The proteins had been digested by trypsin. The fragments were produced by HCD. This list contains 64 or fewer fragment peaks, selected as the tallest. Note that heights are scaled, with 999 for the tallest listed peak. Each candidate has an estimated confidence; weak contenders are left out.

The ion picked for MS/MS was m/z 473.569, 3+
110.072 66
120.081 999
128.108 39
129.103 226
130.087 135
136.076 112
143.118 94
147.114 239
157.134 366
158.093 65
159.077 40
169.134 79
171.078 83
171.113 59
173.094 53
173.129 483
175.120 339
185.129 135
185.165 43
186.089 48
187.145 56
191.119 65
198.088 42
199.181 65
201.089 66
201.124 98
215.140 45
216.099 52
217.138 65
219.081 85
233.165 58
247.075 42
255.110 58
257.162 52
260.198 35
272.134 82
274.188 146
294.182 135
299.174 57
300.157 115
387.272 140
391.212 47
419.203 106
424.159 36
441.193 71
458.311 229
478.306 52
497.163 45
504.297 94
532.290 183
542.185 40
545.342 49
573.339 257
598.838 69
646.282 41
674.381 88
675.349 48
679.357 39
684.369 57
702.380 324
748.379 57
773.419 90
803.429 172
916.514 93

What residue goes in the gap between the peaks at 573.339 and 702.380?
The gap is 129.041, which matches glutamate (E), residue mass 129.043.

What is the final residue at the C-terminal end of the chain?
R, that is, arginine.

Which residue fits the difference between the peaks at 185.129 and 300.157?
The gap comes to 115.028. The residue that fits is aspartate (D), residue mass 115.027.

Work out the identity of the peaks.
ion	m/z
y1	175.12
y2	274.19
y3	387.27
y4	458.31
y5	573.34
y6	702.38
y7	773.42
b2	185.13
b3	300.16
y1-NH3	158.09
y2-NH3	257.16
y6-H2O	684.37
a2	157.13

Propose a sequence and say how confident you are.
ALDMNTAEDAIVR
ID confidence: firm, 99%
Not ruled out: none found
Further peaks fit a co-eluting peptide: TVQGLIEELERK/3 at m/z 472.27, with y1 147.11, b2 201.12, y4 545.34, y5 674.38, y6 803.43, y7 916.51